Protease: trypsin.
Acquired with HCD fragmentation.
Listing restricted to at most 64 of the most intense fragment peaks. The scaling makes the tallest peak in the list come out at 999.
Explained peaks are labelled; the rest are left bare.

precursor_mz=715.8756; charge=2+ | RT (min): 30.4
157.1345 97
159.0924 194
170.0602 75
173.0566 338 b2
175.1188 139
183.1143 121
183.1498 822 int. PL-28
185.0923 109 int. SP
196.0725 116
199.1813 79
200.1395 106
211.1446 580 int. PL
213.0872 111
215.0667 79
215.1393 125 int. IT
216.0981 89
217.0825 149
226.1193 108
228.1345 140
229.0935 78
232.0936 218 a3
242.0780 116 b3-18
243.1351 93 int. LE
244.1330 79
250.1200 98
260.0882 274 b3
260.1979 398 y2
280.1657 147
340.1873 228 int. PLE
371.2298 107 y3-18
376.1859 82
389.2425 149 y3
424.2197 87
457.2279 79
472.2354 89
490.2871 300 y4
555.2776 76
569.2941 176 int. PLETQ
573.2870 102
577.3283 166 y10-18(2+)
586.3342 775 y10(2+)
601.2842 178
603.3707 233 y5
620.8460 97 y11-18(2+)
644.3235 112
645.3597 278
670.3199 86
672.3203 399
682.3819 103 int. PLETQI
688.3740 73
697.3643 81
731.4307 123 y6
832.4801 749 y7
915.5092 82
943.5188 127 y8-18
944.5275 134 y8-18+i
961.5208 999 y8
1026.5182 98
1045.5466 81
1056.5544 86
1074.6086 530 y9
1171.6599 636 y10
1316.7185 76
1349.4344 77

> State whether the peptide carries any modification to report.
None to report.

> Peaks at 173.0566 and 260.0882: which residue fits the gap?
The interval measures 87.0316 and matches serine (S), residue mass 87.0320.

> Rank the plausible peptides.
1. DGSPLETQITELK - almost certain, 99%